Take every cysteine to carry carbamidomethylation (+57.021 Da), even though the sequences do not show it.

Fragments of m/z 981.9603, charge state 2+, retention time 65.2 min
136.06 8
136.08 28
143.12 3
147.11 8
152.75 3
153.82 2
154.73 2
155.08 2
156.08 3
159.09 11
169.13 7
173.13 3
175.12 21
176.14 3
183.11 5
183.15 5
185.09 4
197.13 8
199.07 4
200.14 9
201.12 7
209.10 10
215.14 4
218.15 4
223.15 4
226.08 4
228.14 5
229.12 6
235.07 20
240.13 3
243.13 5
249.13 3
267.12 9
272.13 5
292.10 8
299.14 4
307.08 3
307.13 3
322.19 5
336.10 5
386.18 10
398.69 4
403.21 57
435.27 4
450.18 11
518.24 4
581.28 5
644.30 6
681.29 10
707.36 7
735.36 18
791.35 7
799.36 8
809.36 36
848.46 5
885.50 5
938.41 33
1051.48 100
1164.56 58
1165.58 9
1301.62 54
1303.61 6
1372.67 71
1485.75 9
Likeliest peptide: M[Oxidation]SGWLAHILEQYDNNR 99%
PTMs: oxidation on M1
Calculated monoisotopic mass: 1961.9054 Da
Precursor mass error: +0.3 ppm
Measured neutral mass: 1961.906 Da
Order not fixed by the main ion series: M1-S2
Peak annotations:
136.08: imm Y
159.09: imm W
175.12: y1
209.10: internal AH
215.14: internal LE-CO
235.07: b2
243.13: internal LE
272.13: y2-NH3
292.10: b3
322.19: internal LAH
386.18: y3-NH3
403.21: y3
435.27: internal LAHI
518.24: y4
644.30: b6-H2O
681.29: y5
735.36: b7-CH4SO
791.35: y6-H2O
799.36: b7
809.36: y6
938.41: y7
1051.48: y8
1164.56: y9
1301.62: y10
1372.67: y11
1485.75: y12

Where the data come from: Experimental condition: organism: Bacillus sp. enzyme=trypsin.